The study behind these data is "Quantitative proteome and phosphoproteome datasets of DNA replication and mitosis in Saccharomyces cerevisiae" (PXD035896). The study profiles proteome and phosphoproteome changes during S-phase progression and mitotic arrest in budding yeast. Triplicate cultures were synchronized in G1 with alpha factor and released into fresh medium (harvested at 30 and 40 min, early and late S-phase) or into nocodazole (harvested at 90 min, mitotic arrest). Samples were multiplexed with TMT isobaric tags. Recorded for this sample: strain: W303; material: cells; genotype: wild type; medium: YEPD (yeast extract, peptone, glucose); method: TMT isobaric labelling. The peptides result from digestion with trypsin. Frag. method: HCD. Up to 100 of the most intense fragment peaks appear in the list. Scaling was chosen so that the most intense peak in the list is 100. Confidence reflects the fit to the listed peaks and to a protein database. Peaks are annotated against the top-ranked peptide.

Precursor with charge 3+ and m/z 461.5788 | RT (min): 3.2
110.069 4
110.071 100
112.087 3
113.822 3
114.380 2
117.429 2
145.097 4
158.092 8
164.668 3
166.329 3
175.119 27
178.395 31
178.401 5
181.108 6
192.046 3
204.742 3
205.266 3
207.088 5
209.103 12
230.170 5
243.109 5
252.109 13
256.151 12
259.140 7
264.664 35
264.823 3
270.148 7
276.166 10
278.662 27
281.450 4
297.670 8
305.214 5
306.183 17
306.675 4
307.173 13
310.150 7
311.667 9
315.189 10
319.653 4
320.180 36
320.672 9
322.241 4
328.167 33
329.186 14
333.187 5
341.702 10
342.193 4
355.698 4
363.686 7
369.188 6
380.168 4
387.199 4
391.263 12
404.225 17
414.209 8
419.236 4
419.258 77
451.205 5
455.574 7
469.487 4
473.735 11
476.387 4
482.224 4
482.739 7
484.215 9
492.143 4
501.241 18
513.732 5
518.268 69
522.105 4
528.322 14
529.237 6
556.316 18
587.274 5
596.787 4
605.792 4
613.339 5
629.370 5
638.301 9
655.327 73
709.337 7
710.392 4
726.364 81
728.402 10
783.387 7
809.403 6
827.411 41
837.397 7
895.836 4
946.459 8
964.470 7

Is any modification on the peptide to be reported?
Yes, the peptide bears a TMTpro tag on the N-terminus.

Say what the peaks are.
m/z 110.071: imm(H)
m/z 112.087: imm(R-NH3)
m/z 158.092: y1-NH3
m/z 175.119: y1
m/z 181.108: internal AH-CO
m/z 209.103: internal AH
m/z 243.109: internal NQ
m/z 252.109: internal HN
m/z 259.140: y2-NH3
m/z 270.148: b2-NH3^2+
m/z 276.166: y2
m/z 278.662: b2^2+
m/z 305.214: tag ion
m/z 310.150: internal HTA
m/z 319.653: y5-NH3^2+
m/z 320.180: b3-H2O^2+
m/z 320.672: b3-NH3^2+
m/z 328.167: y5^2+
m/z 329.186: b3^2+
m/z 355.698: b4-H2O^2+
m/z 363.686: y6^2+
m/z 380.168: internal HNQ
m/z 387.199: y3-NH3
m/z 391.263: a1
m/z 404.225: y3
m/z 414.209: y7^2+
m/z 419.258: b1
m/z 451.205: internal AHNQ
m/z 455.574: prec-H2O^3+
m/z 473.735: y8-H2O^2+
m/z 482.739: y8^2+
m/z 501.241: y4-NH3
m/z 518.268: y4
m/z 528.322: a2
m/z 556.316: b2
m/z 629.370: a3
m/z 638.301: y5-NH3
m/z 655.327: y5
m/z 709.337: y6-NH3
m/z 710.392: b4-H2O
m/z 726.364: y6
m/z 728.402: b4
m/z 809.403: y7-H2O
m/z 827.411: y7
m/z 946.459: y8-H2O
m/z 964.470: y8

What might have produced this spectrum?
[+304.2071]-NHTAHNQTR (99%)

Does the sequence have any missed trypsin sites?
No.